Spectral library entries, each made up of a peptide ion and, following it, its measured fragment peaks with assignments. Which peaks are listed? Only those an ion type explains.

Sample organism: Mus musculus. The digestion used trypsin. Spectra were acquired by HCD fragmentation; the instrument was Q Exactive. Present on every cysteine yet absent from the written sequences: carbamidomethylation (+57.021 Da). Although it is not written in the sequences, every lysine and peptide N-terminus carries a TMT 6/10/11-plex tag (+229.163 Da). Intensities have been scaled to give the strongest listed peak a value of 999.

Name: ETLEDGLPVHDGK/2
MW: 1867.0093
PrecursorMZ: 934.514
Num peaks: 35
110.072 76 Imm-H
230.171 563 tag ion
253.093 41 HD internal
331.219 159 a1
334.189 15 PVH internal
359.213 281 b1
376.276 101 y1
415.286 23 y2-H2O
432.266 39 a2
433.298 999 y2
442.250 37 b2-H2O
449.215 53 PVHD internal
460.261 245 b2
545.351 57 a3
548.325 188 y3
555.336 29 b3-H2O
573.345 113 b3
667.373 13 y4-H2O
674.394 53 a4
685.384 196 y4
702.388 115 b4
784.449 28 y5
799.404 29 b5-H2O
817.415 375 b5
874.436 288 b6
881.504 317 y6
925.512 13 precursor-H2O^2+
926.008 24 precursor-NH3^2+
959.525 134 a7
969.505 14 b7-H2O
987.521 171 b7
994.594 25 y7
1051.609 106 y8
1183.642 30 b9
1435.723 31 b11
Confidence: 0.99

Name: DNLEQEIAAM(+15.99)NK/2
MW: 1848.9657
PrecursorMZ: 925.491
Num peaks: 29
102.056 31 Imm-E
230.170 999 tag ion
317.202 27 a1
345.198 331 b1
376.276 217 y1
431.245 103 a2
459.241 296 b2
473.294 27 y2-NH3
490.320 150 y2
544.330 164 a3
572.325 162 b3
573.361 155 y3-CH4SO
644.393 186 y4-CH4SO
673.373 40 a4
701.367 175 b4
715.432 200 y5-CH4SO
801.437 25 a5
828.514 92 y6-CH4SO
829.425 113 b5
893.491 287 precursor-CH4SO^2+
893.994 525 precursor-CH4SO^2+ iso1
930.479 36 a6
957.552 33 y7-CH4SO
958.471 218 b6
1043.556 74 a7
1071.552 92 b7
1142.597 40 b8
1213.625 32 b9
1214.630 36 b9 iso1
Confidence: 0.99

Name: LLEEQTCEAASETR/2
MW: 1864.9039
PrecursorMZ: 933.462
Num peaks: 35
112.087 29 Imm-R-NH3
133.043 36 Imm-C(cam)
157.108 22 y1-H2O
158.093 126 y1-NH3
175.119 249 y1
230.170 999 tag ion
259.140 76 y2-NH3
262.085 24 TC internal
276.167 358 y2
315.259 277 a1
343.255 553 b1
428.345 63 a2
456.339 260 b2
492.241 24 y4
557.385 57 a3
563.279 53 y5
585.381 270 b3
634.315 156 y6
686.430 28 a4
714.426 166 b4
842.483 134 b5
923.387 22 y8
924.456 25 precursor-H2O^2+
943.530 66 b6
1024.435 64 y9
1135.478 23 y10-NH3
1152.494 65 y10
1232.602 33 b8
1281.541 55 y11
1303.637 61 b9
1374.679 21 b10
1410.582 65 y12
1411.575 84 y12 iso1
1523.654 58 y13
1524.655 67 y13 iso1
Confidence: 0.99

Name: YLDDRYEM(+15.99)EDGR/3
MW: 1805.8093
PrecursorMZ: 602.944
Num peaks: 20
102.055 39 Imm-E
112.087 94 Imm-R-NH3
136.076 142 Imm-Y
157.108 35 y1-H2O
158.093 201 y1-NH3
175.119 300 y1
215.114 97 y2-NH3
230.170 374 tag ion
232.141 999 y2
347.167 73 y3
365.239 59 a1
393.234 132 b1
446.739 45 b5^2+
506.319 81 b2
559.247 69 y5-CH4SO
592.793 35 b7^2+
621.345 281 b3
688.289 33 y6-CH4SO
736.371 64 b4
851.349 52 y7-CH4SO
Confidence: 0.99

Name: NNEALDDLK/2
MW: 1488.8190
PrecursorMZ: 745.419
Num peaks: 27
102.055 37 Imm-E
230.170 999 tag ion
316.219 80 a1
344.213 249 b1
376.276 487 y1
430.262 89 a2
458.256 171 b2
489.360 885 y2
559.303 147 a3
587.298 298 b3
604.387 334 y3
630.342 49 a4
641.308 43 b4-NH3
658.335 240 b4
719.414 84 y4
736.409 34 precursor-H2O^2+
736.904 100 precursor-NH3^2+
743.424 33 a5
771.419 67 b5
832.499 79 y5
869.420 56 b6-NH3
886.447 257 b6
903.541 70 y6
984.452 75 b7-NH3
1001.474 371 b7
1032.573 28 y7
1114.560 33 b8
Confidence: 0.99